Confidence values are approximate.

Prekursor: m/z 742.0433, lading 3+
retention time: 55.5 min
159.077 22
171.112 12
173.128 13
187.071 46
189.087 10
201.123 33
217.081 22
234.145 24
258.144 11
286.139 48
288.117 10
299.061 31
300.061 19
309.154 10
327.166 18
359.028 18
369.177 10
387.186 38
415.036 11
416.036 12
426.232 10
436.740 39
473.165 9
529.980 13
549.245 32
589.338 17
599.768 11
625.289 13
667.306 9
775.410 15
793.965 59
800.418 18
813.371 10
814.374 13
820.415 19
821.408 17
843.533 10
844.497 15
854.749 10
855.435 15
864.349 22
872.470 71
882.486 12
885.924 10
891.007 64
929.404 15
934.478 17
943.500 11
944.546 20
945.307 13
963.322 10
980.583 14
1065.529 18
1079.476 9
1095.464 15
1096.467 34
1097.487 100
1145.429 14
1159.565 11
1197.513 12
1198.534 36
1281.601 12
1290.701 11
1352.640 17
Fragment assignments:
  589.338 y5+
  775.410 y6+
  872.470 y7+
  436.740 y7++
  943.500 y8+
  1159.565 y10+
  800.418 y14++
  217.081 b2+
  288.117 b3+
  625.289 b6+
  821.408 b8+
  934.478 b9+
  1065.529 b10+
  1281.601 b12+
  1352.640 b13+
  201.123 y2-NH3+
  855.435 y7-NH3+
  189.087 a2+
Sequence: SEASLHPVLMSEAPWNTRAK
Assignment confidence: 90%
Theoretical neutral mass: 2223.1106 Da
Precursor error: -1.2 ppm
Intensity explained: 27%
Bond coverage: 10 of 19
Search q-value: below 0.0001
Source protein: Actin-like protein 6A (Actl6a, Q9Z2N8)
Organism: Mus musculus
Observed mass: 2223.108 Da
Order not shown by the fragments: S1-E2, S4-H6, P7-V8, S11-E12, N16-K20

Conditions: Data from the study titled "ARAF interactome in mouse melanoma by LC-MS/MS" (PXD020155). The sample was obtained from Mus musculus. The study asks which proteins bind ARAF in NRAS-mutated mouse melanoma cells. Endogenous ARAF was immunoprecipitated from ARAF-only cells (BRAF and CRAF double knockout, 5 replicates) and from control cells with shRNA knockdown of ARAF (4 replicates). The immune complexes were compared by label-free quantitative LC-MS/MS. Sample details: strain: NRAS-mutated mouse melanoma cells; material: cultured melanoma cells; medium: HAM F-12 with 10% fetal bovine serum; extract: anti-ARAF immunoprecipitation, on-bead tryptic digest. Enzyme used for proteolysis: trypsin. Measured on Q Exactive HF-X (HCD).